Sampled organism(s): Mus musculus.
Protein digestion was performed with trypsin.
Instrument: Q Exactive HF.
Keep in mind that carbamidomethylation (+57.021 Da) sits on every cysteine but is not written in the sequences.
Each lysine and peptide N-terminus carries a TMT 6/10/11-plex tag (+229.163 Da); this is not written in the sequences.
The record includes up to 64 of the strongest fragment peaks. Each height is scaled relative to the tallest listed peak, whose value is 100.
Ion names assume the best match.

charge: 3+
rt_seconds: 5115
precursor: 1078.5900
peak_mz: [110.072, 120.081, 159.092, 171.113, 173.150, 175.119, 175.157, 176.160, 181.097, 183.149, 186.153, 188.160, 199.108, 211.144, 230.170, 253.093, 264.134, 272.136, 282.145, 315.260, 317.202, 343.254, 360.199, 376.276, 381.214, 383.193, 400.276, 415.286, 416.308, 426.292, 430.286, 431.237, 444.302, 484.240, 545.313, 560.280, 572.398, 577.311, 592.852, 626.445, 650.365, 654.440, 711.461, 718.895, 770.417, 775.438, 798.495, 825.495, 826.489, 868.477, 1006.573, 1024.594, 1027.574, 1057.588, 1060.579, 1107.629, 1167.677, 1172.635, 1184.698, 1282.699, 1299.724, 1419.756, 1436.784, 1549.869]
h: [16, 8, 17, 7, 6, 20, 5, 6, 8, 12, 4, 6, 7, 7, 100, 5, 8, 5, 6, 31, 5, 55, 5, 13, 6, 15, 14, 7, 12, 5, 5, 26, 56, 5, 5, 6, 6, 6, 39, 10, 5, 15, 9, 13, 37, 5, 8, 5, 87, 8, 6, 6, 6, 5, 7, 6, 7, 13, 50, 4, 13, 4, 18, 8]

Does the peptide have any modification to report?
Yes. Modification(s): oxidation on M9.

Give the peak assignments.
- imm H, 110.072
- imm W, 159.092
- int. IG, 171.113
- y1, 175.119
- int. TP-H2O, 181.097
- int. PI-CO, 183.149
- int. TP, 199.108
- int. PI, 211.144
- cleaved tag, 230.170
- int. HD, 253.093
- y2-NH3, 272.136
- a1, 315.260
- b1, 343.254
- y3, 360.199
- int. PIGD, 383.193
- int. GK, 415.286
- a2, 416.308
- b2-H2O, 426.292
- y4, 431.237
- b2, 444.302
- y5, 560.280
- y9^2+, 592.852
- a4, 626.445
- y10^2+, 650.365
- b4, 654.440
- b5, 711.461
- y11^2+, 718.895
- y7, 770.417
- y12^2+, 775.438
- a6, 798.495
- b6, 826.489
- y13^2+, 868.477
- b8-H2O, 1006.573
- b8, 1024.594
- b9-CH4SO, 1107.629
- y9-NH3, 1167.677
- y9, 1184.698
- y10-NH3, 1282.699
- y10, 1299.724
- y11-NH3, 1419.756
- y11, 1436.784
- y12, 1549.869

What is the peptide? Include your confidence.
LTPIGDPTM(ox)VVEWLHDGKPLEAANR
How sure: 99%

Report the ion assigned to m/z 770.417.
What appears at m/z 770.417 is y7, namely the last 7 residues (PLEAANR), charge 1+.

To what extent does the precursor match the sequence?
The calculated m/z equals 1078.5846; accordingly, the error equals +5.0 ppm.

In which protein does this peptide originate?
Titin (Ttn, A2ASS6), residues 1732 to 1756.